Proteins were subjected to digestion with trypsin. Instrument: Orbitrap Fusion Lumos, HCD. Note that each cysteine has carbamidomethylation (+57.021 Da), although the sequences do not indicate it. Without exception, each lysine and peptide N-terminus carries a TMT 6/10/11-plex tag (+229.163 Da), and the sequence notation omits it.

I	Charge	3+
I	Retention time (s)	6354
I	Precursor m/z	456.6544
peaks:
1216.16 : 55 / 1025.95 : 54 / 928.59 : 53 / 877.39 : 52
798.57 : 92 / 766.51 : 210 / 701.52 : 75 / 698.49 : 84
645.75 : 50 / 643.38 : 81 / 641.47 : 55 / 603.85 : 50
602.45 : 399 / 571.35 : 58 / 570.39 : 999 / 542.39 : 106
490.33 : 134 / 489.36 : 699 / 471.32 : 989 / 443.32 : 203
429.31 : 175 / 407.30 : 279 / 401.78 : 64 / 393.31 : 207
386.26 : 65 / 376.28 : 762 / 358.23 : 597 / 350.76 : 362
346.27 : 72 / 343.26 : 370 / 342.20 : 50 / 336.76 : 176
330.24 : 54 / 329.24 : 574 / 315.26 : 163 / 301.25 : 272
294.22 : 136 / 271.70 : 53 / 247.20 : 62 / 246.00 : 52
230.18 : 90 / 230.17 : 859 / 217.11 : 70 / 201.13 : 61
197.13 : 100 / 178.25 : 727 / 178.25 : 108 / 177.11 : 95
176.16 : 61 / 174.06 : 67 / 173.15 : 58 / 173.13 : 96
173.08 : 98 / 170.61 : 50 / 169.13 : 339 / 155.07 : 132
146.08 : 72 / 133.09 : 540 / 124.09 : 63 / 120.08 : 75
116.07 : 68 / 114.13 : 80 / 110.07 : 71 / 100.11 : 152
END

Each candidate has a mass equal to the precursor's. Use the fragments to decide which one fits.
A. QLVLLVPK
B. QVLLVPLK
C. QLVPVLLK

Answer: C

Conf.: very strong, 99%
Ion assignments:
m/z 230.17: whole tag
m/z 330.24: a1
m/z 358.23: b1
m/z 376.28: y1
m/z 443.32: a2
m/z 471.32: b2
m/z 489.36: y2
m/z 542.39: a3
m/z 570.39: b3
m/z 602.45: y3
m/z 701.52: y4
m/z 766.51: b5
m/z 798.57: y5